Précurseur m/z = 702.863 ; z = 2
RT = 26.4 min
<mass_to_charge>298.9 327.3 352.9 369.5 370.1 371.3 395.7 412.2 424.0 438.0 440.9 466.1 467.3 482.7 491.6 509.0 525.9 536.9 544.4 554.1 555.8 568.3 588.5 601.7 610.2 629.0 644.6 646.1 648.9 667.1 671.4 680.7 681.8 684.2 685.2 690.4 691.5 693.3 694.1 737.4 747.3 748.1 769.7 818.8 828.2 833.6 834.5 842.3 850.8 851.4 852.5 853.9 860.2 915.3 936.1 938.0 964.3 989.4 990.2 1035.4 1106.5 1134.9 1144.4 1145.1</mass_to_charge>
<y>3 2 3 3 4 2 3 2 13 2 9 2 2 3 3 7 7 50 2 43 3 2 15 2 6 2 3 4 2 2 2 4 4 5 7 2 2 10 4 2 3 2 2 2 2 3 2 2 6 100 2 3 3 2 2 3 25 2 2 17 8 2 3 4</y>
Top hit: ANLAALPEGTYER
Reliability: 99%
Next best: nothing close
PTMs: none
Monoisotopic mass: 1403.7045 Da
Explained intensity: 52%
Bonds covered: 6 of 12
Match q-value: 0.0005
Protein match: DNA mismatch repair protein MutS (mutS, A0A2T5ILG9)
Order not shown by the fragments: A1-N2, P7-G9, T10-R13
Interpreted peaks: y4 = 568.3 | y7 = 851.4 | y8 = 964.3 | y8^2 = 482.7 | y9 = 1035.4 | y10 = 1106.5 | y11^2 = 610.2 | b4 = 370.1 | b5 = 440.9 | b5-NH3 = 424.0 | b6 or y10^2 = 554.1 | y7 13C = 852.5

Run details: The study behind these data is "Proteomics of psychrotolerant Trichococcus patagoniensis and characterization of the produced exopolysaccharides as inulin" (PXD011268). This one is from Trichococcus patagoniensis. Sample details: strain: DSM 18806T; material: cells; treatment: growth at 30 °C; extract: French press lysate, in-gel tryptic digest; fraction: gel slice a. Digested with trypsin. The fragmentation method was CID, and the measurements were made on LTQ Orbitrap. Fragments were measured at unit resolution, so match them within 0.5 m/z.